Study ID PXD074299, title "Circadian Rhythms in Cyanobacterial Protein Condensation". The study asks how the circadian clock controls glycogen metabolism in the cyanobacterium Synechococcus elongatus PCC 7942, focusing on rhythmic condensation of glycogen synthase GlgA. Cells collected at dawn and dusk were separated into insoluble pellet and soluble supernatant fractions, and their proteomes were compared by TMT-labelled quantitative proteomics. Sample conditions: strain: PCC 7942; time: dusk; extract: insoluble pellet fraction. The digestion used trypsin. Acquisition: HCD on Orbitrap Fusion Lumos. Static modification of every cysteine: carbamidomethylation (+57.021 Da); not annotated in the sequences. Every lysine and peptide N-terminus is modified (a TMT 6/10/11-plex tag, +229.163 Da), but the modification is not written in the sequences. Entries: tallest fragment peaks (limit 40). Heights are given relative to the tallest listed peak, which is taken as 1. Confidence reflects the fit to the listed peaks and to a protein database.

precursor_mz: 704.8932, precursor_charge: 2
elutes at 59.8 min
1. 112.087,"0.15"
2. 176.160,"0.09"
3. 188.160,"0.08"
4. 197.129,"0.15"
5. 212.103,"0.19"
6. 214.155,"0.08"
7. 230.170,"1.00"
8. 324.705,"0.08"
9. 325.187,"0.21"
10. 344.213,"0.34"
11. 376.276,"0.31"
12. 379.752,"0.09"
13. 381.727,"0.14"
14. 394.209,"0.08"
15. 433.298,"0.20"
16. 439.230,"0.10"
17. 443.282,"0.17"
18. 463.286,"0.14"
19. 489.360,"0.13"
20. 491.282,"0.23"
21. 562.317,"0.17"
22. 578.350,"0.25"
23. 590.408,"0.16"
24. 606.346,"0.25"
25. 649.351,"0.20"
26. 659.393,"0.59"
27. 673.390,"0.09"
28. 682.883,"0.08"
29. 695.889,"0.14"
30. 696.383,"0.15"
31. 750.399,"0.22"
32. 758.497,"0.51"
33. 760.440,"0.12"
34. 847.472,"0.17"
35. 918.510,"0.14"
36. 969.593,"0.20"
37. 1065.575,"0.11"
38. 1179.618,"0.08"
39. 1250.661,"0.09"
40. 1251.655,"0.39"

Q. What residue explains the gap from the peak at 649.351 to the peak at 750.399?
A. The gap equals 101.048 and corresponds to threonine (T), which has a residue mass of 101.048.

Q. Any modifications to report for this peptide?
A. No, none to report.

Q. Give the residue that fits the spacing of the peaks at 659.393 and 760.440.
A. That is a gap of 101.047, so it matches threonine (T) (residue mass 101.048).

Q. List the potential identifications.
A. NFASTPEGK (prob. 99%)

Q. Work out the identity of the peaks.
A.
| m/z | ion |
|---|---|
| 230.170 | intact tag |
| 344.213 | b1 |
| 376.276 | y1 |
| 433.298 | y2 |
| 463.286 | a2 |
| 491.282 | b2 |
| 562.317 | b3 |
| 649.351 | b4 |
| 659.393 | y4 |
| 695.889 | precursor-H2O 2+ |
| 696.383 | precursor-NH3 2+ |
| 750.399 | b5 |
| 760.440 | y5 |
| 918.510 | y7 |
| 1065.575 | y8 |

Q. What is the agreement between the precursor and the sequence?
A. m/z (calc) = 704.8955; error = -3.2 ppm.

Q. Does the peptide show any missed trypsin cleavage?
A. It has none.